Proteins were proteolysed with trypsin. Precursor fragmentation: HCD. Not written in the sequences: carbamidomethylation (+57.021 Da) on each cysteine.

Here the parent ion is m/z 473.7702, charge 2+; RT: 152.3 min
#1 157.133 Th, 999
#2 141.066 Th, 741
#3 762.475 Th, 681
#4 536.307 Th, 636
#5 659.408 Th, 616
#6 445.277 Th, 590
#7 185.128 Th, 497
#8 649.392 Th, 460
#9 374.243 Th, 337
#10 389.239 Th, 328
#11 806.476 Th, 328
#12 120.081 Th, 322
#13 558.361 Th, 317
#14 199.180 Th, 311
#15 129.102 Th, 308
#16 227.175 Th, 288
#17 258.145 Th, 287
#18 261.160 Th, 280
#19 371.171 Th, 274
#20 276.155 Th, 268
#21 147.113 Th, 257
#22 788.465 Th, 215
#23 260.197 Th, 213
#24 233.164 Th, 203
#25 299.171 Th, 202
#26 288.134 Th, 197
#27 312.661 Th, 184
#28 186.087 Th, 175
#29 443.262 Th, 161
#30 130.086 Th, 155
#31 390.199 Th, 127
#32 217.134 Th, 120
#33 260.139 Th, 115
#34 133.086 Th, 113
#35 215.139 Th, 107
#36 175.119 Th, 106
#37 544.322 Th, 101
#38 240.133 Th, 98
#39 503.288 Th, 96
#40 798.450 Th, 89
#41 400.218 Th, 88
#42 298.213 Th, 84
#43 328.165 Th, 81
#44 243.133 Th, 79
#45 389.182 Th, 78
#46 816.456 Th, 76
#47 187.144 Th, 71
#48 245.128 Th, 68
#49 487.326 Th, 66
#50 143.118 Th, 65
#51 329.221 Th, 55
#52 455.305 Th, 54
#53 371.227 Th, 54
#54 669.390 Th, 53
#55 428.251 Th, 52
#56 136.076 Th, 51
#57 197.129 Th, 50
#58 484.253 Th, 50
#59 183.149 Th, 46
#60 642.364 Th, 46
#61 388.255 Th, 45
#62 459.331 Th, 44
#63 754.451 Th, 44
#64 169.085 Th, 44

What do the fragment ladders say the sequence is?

Taking the precursor at m/z 473.7702 with its charge of 2+, we get a neutral mass of 945.526 Da.

From a start of water plus a proton (19.018), the y ions read from the C-terminal end:
y1 147.113: +128.095 = K
y2 260.197: +113.084 = L/I
y3 388.255: +128.058 = Q
y4 445.277: +57.022 = G
y5 558.361: +113.084 = L/I
y6 659.408: +101.047 = T
y7 806.476: +147.068 = F
Subtract the last y ion from the whole peptide (MH+): 140.06 = P with the terminal +43.01

With a proton (1.007) as the starting point, the b ladder from the N-terminus reads:
b1 141.066: +140.059 = P with the terminal +43.01
b2 288.134: +147.068 = F
b3 389.182: +101.048 = T

[+43.0058]-PFTLGQLK is the matched peptide, and its calculated mass is 945.528 Da. The steps do not tell L from I, so the letters chosen there are not shown by the ladders.

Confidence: 0.99
Matched peaks: y1 +K 147.113; y2 +L 260.197; y3 +Q 388.255; y4 +G 445.277; y5 +L 558.361; y6 +T 659.408; y7 +F 806.476; b1 +[+43.0058]-P 141.066; b2 +F 288.134; b3 +T 389.182; y1-H2O 129.102; y1-NH3 130.086; y3-NH3 371.227; y4-NH3 428.251; y7-H2O 788.465; b3-H2O 371.171; b4-H2O 484.253; a2 260.139; LGQ internal 299.171; TLGQ internal 400.218; immonium F 120.081